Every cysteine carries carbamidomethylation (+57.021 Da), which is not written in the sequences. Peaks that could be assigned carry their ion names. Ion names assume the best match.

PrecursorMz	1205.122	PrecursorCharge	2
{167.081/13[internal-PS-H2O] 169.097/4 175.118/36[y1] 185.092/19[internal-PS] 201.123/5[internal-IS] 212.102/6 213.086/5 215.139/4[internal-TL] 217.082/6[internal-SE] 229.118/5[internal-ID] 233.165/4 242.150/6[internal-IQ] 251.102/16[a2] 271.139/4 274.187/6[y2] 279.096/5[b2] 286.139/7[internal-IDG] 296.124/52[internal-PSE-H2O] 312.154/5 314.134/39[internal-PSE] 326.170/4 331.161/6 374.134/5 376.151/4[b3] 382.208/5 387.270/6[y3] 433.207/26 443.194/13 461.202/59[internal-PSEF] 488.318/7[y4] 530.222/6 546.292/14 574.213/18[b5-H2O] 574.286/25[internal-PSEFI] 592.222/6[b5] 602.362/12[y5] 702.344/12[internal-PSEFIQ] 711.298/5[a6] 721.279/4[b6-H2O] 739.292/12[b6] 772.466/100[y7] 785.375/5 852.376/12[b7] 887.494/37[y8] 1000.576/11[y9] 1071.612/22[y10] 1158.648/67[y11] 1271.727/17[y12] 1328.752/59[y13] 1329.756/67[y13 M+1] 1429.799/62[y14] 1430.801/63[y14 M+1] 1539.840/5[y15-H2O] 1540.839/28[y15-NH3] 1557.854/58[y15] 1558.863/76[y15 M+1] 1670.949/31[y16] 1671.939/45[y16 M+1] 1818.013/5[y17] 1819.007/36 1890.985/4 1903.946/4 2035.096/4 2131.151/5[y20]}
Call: DYPSEFIQTGISAIDGLNTLVR
How sure: very strong
Formula: C107H169N27O36; Cleavages seen: 18 of 21; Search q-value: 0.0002; Observed mass: 2408.229 Da; Residues the ladder does not order: D1-Y2, S4-E5, G16-L17

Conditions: The sample: organism: SEM1b microbial consortium (Ruminiclostridium thermocellum, Coprothermobacter proteolyticus, Methanothermobacter thermautotrophicus and others); material: cells from culture; medium: spruce cellulose medium; time: 13 h. The peptides result from digestion with trypsin. Instrument used: Q Exactive. Fragmentation used: HCD.